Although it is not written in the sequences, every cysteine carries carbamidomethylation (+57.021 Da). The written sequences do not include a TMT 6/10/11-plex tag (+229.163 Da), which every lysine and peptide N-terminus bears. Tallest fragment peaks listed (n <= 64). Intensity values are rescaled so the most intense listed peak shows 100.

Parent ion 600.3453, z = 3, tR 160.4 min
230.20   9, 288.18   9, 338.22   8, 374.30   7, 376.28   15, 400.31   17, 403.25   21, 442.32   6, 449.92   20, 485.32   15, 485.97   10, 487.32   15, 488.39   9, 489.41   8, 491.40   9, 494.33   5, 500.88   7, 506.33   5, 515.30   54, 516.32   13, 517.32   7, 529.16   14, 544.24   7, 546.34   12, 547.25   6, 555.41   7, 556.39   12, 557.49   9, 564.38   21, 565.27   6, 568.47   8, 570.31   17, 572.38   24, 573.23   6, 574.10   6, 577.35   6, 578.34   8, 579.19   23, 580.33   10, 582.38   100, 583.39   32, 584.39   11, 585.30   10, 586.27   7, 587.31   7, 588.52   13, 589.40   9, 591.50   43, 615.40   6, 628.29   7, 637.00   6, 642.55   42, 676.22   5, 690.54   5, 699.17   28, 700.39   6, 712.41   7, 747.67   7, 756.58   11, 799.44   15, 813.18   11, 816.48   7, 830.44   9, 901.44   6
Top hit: STQPGVVASQVLDLR
Probability correct: 99%
Modified residues: only the fixed ones | Calculated mass: 1798.0152 Da | Backbone bonds with an ion: 10 of 14 | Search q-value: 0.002 | Protein match: Serine/threonine-protein kinase MRCK beta (Cdc42bpb, Q7TT50) | Residues: 1137-1151 | Precursor neutral mass: 1798.014 Da | Order taken from the database: S1-Q3, G5-V6, S9-Q10
Ions assigned: 288.18 y2, 403.25 y3, 615.40 y5, 830.44 y7, 901.44 y8, 500.88 y9^2, 579.19 y11^2, 546.34 b3, 799.44 b6, 449.92 b7^2, 485.32 b8^2, 642.55 b11^2, 699.17 b12^2, 756.58 b13^2, 813.18 b14^2, 400.31 b2-18 or b6^2, 529.16 b9^2 or b3-17

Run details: Sample from Mus musculus. Proteolysis: trypsin. These are CID spectra acquired on Orbitrap Fusion Lumos. Fragment tolerance: 0.5 m/z.